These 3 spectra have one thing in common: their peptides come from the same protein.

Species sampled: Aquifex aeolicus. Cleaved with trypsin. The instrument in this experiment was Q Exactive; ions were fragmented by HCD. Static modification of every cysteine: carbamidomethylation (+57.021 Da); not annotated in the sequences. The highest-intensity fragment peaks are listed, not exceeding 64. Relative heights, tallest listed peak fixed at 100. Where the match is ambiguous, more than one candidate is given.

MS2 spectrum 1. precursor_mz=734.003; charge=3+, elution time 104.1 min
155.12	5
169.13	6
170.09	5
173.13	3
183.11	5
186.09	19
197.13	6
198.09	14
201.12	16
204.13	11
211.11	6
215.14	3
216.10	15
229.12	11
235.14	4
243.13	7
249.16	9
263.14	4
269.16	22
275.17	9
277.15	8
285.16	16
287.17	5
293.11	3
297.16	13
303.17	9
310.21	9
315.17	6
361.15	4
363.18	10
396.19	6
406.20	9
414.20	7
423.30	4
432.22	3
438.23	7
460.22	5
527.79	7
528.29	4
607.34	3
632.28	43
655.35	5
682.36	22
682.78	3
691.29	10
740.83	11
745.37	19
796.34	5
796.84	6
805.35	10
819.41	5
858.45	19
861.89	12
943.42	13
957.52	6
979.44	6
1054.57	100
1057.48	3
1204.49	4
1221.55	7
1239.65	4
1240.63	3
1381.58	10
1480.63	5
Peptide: GGTVYLEVCNQCHPFYAGK [99%]
Assignments: [(682.36, "y6"), (216.10, "b3"), (198.09, "b3-H2O"), (943.42, "y15 2+"), (297.16, "b4-H2O"), (861.89, "y14 2+"), (740.83, "y12 2+"), (204.13, "y2"), (805.35, "y13 2+"), (691.29, "y11 2+"), (1381.58, "b12"), (275.17, "y3"), (406.20, "internal YLE"), (1221.55, "b11"), (438.23, "y4"), (979.44, "b9"), (211.11, "y4-NH3 2+"), (315.17, "b4"), (796.84, "y13-NH3 2+"), (287.17, "a4"), (796.34, "y13-H2O 2+"), (460.22, "b5-H2O"), (1480.63, "y12"), (819.41, "b8"), (682.78, "y11-NH3 2+")]

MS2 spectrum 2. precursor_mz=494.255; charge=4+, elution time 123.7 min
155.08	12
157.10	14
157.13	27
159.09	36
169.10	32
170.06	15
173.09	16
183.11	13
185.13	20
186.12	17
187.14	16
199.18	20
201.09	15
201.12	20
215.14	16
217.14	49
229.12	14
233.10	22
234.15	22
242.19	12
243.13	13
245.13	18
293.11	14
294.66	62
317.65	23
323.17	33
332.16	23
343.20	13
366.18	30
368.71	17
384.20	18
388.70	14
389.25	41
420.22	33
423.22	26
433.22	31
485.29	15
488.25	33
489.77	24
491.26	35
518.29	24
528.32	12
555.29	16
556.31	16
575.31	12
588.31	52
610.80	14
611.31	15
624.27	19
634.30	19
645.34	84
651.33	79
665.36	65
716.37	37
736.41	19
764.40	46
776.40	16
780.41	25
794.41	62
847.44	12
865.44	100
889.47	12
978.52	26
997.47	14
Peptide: IKPAYYEMLAEFEGGKK [99%]
Assignments: [(865.44, "b7"), (665.36, "y6"), (794.41, "y7"), (389.25, "y4"), (433.22, "b7 2+"), (978.52, "y9"), (518.29, "y5"), (489.77, "y9 2+"), (332.16, "internal PAY"), (624.27, "internal PAYYE"), (736.41, "b6"), (368.71, "b6 2+"), (776.40, "y7-H2O"), (556.31, "b5-NH3"), (555.29, "b9 2+"), (611.31, "y11-NH3 2+"), (388.70, "y7-H2O 2+"), (610.80, "y11-H2O 2+"), (847.44, "b7-H2O"), (242.19, "b2")]
Another precursor seems to contribute: WVHLDIAGPAWSK (3+), giving y2 234.15, y3 420.22, b3 423.22, y4 491.26, y5 588.31, y6 645.34, b5 651.33, y7 716.37

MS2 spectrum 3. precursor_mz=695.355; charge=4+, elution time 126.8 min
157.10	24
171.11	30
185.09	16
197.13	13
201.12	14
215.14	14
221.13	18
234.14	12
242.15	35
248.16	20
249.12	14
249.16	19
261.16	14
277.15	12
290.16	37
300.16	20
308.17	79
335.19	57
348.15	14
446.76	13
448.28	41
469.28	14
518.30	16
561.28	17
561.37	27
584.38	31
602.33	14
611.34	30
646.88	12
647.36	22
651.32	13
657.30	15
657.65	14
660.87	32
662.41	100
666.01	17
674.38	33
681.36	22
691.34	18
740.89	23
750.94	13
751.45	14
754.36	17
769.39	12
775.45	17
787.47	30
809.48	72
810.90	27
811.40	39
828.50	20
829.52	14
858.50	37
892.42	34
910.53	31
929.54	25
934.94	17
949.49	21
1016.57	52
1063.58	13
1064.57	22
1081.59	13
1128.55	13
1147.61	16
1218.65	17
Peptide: GIHPELKPTTFVCGCGNTFTLLSTK [99%]
Assignments: [(662.41, "y6"), (308.17, "b3"), (809.48, "y7"), (335.19, "y3"), (448.28, "y4"), (290.16, "b3-H2O"), (660.87, "b12 2+"), (910.53, "y8"), (171.11, "b2"), (611.34, "b11 2+"), (740.89, "b13 2+"), (1064.57, "y10-NH3"), (248.16, "y2"), (300.16, "internal PTT"), (221.13, "internal TF-CO"), (775.45, "b7"), (934.94, "b17 2+"), (249.12, "internal TF"), (215.14, "internal TL"), (602.33, "b11-H2O 2+"), (201.12, "internal LS"), (1063.58, "y10-H2O"), (197.13, "internal TL-H2O"), (1081.59, "y10"), (446.76, "y8-H2O 2+"), (769.39, "b14 2+")]
Another precursor seems to contribute: VAAMSAAILSLGER (2+), giving b3 242.15, y6 674.38, y7 787.47, y8 858.50, y9 929.54, y10 1016.57, y11 1147.61, y12 1218.65

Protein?
Large ribosomal subunit protein bL31 (rpmE, P58413).

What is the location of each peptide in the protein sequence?
GIHPELKPTTFVCGCGNTFTLLSTK (4-28), GGTVYLEVCNQCHPFYAGK (29-47), IKPAYYEMLAEFEGGKK (50-66).

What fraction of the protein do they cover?
90% of the sequence (61 out of 68 residues).